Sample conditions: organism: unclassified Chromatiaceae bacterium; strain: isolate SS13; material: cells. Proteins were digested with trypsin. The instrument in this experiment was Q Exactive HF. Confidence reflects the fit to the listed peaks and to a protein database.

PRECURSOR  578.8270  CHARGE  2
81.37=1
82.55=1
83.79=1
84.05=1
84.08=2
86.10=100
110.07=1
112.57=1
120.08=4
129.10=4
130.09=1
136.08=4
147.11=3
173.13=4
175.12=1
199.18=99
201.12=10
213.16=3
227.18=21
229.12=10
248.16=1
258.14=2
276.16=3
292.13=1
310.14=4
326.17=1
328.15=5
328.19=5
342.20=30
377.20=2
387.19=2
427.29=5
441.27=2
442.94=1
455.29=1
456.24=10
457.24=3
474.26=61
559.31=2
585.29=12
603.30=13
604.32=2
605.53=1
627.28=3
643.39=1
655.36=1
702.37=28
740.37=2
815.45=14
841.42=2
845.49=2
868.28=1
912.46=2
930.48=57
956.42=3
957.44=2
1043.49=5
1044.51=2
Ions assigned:
147.11: y1 +K
276.16: y2 +E
377.20: y3 +T
474.26: y4 +P
603.30: y5 +E
702.37: y6 +V
815.45: y7 +I
930.48: y8 +D
227.18: b2 +LI
342.20: b3 +D
455.29: b4 +I
129.10: y1-18
130.09: y1-17
258.14: y2-18
456.24: y4-18
585.29: y5-18
912.46: y8-18
199.18: a2
427.29: a4
201.12: int ID-28
213.16: int IV
229.12: int ID
310.14: int EPT-18
326.17: int VEP
328.15: int EPT
328.19: int DIV
441.27: int IDIV
84.05: Imm-E-18
84.08: Imm-K-17
86.10: Imm-L/I
Proposed peptide: LIDIVEPTEK, 99%
Mods: none; Calculated mass: 1155.6387 Da; Precursor error: +0.6 ppm; Bonds covered: 8 of 9; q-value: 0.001; Precursor neutral mass: 1155.639 Da; Order not fixed by the main ion series: none